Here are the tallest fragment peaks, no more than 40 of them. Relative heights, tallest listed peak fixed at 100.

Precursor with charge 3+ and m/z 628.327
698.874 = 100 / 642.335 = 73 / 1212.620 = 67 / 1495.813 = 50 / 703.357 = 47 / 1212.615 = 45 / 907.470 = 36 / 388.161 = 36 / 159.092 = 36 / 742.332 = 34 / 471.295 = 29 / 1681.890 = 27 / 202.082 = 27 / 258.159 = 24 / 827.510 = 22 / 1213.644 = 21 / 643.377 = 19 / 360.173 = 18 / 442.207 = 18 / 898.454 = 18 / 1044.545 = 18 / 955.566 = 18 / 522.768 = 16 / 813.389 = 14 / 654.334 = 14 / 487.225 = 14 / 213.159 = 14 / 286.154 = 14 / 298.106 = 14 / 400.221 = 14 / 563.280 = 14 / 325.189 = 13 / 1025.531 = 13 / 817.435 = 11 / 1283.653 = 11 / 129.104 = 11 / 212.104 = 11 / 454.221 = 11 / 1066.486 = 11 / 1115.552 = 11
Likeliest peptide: SNWVLAPAHC[Carbamidomethyl]YLPNLK 99%
Modifications: carbamidomethylation on C10
Elemental formula: C87H131N23O22S
Theoretical neutral mass: 1881.9560 Da
Share of listed intensity explained: 70%
Cleavages seen: 10 of 15
From protein: Serine protease 37 (A0A8D0UNJ0)
Protein positions: 47-62
Precursor neutral mass: 1881.959 Da
Residues the ladder does not order: C10-L12, P13-K16
Peak assignments:
imm. W: 159.092
b2: 202.082
int PN: 212.104
int VL: 213.159
int WV-CO: 258.159
int WV: 286.154
int LPN: 325.189
a3: 360.173
b3: 388.161
y4: 471.295
b4: 487.225
y8++: 522.768
y11++: 642.335
b6-NH3: 654.334
y12++: 698.874
int PAHC[Carbamidomethyl]YL: 742.332
y15++: 898.454
y7: 907.470
y8: 1044.545
y9: 1115.552
y10: 1212.620
y11: 1283.653
y13: 1495.813
y14: 1681.890

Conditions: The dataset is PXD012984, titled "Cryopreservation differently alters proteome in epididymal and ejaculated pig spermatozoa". Sample species: Sus scrofa domesticus. Recorded for this sample: material: spermatozoa. Enzyme used for proteolysis: trypsin. Instrument | TripleTOF 5600.